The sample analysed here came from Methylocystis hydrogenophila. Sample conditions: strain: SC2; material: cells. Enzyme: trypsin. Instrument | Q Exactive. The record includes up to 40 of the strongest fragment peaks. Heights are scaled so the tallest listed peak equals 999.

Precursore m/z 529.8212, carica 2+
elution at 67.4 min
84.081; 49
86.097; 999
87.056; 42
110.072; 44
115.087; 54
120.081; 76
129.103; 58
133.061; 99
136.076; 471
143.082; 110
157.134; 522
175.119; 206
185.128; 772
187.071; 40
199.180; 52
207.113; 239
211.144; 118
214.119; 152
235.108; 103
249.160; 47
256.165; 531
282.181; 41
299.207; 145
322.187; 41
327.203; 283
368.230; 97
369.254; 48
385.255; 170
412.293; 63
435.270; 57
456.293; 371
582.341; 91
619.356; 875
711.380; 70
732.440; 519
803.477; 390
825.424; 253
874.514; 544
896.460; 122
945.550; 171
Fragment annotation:
86.097,immonium L/I
115.087,int AA-CO
136.076,immonium Y
143.082,int AA
157.134,a2+
175.119,y1+
185.128,b2+
211.144,int PL
214.119,int AAA
256.165,b3+
282.181,int APL
299.207,a4+
327.203,b4+
368.230,y3-NH3+
385.255,y3+
456.293,y4+
619.356,y5+
732.440,y6+
803.477,y7+
874.514,y8+
945.550,y9+
Suggested sequence: LAAALYAPLR (confident)
Formula: C50H83N13O12; Precursor mass error: -0.5 ppm; Share of listed intensity explained: 83%; Cleavages seen: 8 of 9; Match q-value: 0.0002; Source protein: DUF302 domain-containing protein (F7D13_08140, A0ABX6ELC6); Protein positions: 104-113
Another precursor seems to contribute: YANEFIFR/2 at m/z 530.26, with b2+ 235.108, y2+ 322.187, y3+ 435.270, y4+ 582.341, y5+ 711.380, y6+ 825.424, y7+ 896.460